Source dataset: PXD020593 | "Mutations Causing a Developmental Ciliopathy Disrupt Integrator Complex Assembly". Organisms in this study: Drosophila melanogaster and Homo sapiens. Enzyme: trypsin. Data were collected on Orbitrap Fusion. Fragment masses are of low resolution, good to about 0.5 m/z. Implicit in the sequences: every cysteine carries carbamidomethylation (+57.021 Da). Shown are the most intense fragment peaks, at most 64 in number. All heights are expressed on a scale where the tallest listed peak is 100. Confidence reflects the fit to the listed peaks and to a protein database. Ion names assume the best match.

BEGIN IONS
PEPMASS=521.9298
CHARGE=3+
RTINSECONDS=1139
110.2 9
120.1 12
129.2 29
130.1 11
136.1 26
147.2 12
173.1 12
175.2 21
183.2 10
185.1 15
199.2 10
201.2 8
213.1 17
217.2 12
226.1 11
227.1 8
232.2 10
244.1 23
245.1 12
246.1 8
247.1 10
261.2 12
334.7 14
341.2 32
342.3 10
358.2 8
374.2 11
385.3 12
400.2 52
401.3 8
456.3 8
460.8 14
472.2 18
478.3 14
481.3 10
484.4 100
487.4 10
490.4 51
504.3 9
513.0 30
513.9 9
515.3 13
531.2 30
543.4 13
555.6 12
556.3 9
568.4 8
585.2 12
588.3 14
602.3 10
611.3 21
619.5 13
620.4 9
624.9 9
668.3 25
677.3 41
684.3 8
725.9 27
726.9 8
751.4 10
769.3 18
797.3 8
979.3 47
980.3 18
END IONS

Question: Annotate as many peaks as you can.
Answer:
  175.2 y1
  400.2 y3
  531.2 y4
  668.3 y5
  334.7 y5²⁺
  769.3 y6
  385.3 y6²⁺
  979.3 y8
  490.4 y8²⁺
  677.3 y11²⁺
  725.9 y12²⁺
  484.4 y12³⁺
  585.2 b5
  183.2 a2
  401.3 y3 M+1
  980.3 y8 M+1

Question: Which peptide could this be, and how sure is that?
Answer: IPDQMPLTHMPQR
Match probability: 99%
Next best: -